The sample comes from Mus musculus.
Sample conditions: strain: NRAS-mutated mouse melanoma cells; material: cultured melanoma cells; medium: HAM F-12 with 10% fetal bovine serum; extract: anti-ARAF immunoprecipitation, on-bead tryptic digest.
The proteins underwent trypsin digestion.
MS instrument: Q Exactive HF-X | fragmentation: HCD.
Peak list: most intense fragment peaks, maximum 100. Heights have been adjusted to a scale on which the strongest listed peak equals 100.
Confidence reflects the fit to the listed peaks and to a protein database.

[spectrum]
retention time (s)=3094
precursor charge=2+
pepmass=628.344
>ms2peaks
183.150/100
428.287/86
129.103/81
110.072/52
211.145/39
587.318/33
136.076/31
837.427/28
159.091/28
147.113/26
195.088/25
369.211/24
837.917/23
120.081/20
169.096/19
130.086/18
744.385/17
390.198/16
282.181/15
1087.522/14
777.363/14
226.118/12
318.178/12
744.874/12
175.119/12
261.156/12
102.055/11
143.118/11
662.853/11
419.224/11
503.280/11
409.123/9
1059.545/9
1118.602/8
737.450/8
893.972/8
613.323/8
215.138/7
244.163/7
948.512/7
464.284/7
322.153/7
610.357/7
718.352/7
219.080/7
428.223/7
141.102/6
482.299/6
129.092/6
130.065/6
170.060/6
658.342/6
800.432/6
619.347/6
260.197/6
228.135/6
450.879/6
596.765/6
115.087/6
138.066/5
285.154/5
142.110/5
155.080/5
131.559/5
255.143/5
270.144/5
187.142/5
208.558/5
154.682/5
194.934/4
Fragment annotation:
immonium E	102.055
immonium H	110.072
immonium F	120.081
y1-H2O	129.103
y1-NH3	130.086
y1	147.113
b2	195.088
y4	390.198
y5	503.280
prec-H2O^2	619.347
y9	948.512
y11	1118.602
Leading candidate: HGLGFQIIGGEK
Probability: 0.99
Chemical formula: C57H90N16O16
Monoisotopic mass: 1254.6721 Da
Taxon: Mus musculus
Residues whose order the peaks leave open: G4-I7, G9-E11